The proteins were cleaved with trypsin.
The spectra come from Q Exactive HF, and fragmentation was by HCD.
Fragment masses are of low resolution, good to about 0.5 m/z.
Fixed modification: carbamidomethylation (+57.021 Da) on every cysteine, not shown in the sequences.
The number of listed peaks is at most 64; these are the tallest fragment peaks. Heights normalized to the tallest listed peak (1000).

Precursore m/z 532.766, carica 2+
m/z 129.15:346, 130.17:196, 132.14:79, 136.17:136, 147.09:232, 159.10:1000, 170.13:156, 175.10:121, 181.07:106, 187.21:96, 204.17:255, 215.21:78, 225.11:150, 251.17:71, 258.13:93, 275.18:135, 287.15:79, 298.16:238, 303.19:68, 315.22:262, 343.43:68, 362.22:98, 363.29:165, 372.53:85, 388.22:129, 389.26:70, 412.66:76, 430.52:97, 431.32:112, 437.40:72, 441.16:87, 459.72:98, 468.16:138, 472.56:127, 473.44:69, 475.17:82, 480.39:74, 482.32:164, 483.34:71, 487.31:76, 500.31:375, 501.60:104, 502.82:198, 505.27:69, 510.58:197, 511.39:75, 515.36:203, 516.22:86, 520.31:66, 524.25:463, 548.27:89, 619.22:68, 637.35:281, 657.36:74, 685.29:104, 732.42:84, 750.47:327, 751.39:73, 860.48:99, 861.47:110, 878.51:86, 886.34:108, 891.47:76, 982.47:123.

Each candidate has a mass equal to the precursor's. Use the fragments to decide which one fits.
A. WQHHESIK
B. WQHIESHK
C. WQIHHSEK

The answer is C. Tally of matched b and y ions: 5 for A, 6 for B and 8 for C.

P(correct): 99%
Annotation: y1+ +K at 147.09, y3+ +SE at 363.29, y4+ +H at 500.31, y5+ +H at 637.35, y6+ +I at 750.47, y7+ +Q at 878.51, b2+ +WQ at 315.22, y1-H2O+ at 129.15, y4-H2O+ at 482.32, y6-H2O+ at 732.42, y7-H2O+ at 860.48, y7-NH3+ at 861.47, b2-NH3+ at 298.16, b4-NH3+ at 548.27, b5-NH3+ at 685.29, a2+ at 287.15, p-H2O++ at 524.25, y6+ 13C at 751.39